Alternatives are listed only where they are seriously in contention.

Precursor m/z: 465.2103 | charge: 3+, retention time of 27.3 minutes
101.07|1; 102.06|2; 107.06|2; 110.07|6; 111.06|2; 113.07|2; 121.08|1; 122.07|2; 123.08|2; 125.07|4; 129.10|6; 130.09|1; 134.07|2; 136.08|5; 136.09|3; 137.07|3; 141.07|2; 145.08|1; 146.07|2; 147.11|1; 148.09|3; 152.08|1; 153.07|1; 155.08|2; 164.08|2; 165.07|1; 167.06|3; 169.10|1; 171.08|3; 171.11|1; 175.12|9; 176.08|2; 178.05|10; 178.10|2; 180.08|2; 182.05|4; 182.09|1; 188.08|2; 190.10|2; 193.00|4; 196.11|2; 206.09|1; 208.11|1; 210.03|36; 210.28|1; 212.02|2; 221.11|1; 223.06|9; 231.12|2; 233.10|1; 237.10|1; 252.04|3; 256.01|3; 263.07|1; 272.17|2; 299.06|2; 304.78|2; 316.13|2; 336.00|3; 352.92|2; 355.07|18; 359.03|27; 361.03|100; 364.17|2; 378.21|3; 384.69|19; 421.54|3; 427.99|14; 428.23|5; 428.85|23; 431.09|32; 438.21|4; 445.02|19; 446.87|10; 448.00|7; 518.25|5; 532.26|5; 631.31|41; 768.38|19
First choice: DM(ox)YSIHGEQAAR
Est. probability: 0.85
Other contenders: another sequence or form (prob. 0.15)
Mods: oxidation on M2 | Elemental formula: C57H88N18O21S | Calculated mass: 1392.6092 Da | Bonds covered: 4 of 11 | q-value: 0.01 | Neutral mass: 1392.609 Da | Residues whose order the peaks leave open: D1-M2, Y3-I5, G7-A11
Peak labels: 101.07 is imm Q, 102.06 is imm E, 110.07 is imm H, 136.08 is imm Y, 175.12 is y1+, 263.07 is b2+, 384.69 is y7++, 428.23 is y4-NH3+, 631.31 is y6+, 768.38 is y7+

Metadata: Sample from Chlamydomonas reinhardtii. Conditions of this sample: material: isolated lipid droplets; treatment: nitrogen starvation; genotype: abhd1-2 knockout. Cleaved with trypsin. Tandem mass spectra were obtained on Q Exactive HF.